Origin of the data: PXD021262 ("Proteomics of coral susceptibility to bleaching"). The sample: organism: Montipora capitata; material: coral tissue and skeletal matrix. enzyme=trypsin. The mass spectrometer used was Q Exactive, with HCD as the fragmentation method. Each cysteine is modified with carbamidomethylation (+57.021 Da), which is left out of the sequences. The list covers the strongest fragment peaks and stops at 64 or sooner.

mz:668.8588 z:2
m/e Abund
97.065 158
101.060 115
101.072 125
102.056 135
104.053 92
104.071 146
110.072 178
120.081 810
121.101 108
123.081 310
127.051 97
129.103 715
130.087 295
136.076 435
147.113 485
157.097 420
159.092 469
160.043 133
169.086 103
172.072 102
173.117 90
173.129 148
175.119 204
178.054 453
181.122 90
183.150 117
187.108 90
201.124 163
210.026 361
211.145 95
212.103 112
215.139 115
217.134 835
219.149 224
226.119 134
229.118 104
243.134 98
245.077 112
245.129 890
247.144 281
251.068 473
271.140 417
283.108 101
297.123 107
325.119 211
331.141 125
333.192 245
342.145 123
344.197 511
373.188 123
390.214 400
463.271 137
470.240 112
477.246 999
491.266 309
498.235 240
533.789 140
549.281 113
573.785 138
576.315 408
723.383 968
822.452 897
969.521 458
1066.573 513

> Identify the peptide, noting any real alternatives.
1) VGNPFVFVSGWK | 0.99

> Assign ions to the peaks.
{"477.246": "y4", "723.383": "y6", "822.452": "y7", "245.129": "internal-PF", "217.134": "internal-PF-CO", "120.081": "imm F", "129.103": "a2", "1066.573": "y9", "344.197": "internal-PFV", "147.113": "y1", "159.092": "imm W", "969.521": "y8", "157.097": "b2", "271.140": "b3", "576.315": "y5", "390.214": "y3", "491.266": "internal-PFVF", "130.087": "y1-NH3", "247.144": "internal-FV", "333.192": "y2", "498.235": "b5-NH3", "219.149": "internal-FV-CO", "533.789": "y9(2+)", "331.141": "internal-SGW", "373.188": "y3-NH3", "212.103": "internal-NP", "172.072": "internal-GN", "187.108": "internal-VS"}

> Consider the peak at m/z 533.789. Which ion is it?
m/z 533.789 is labelled y9(2+), which refers to the last 9 residues (PFVFVSGWK), charge 2+.

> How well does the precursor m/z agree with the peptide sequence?
A theoretical m/z of 668.8561 puts the error at +4.1 ppm.

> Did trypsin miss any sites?
None.

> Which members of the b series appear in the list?
b2 and b3.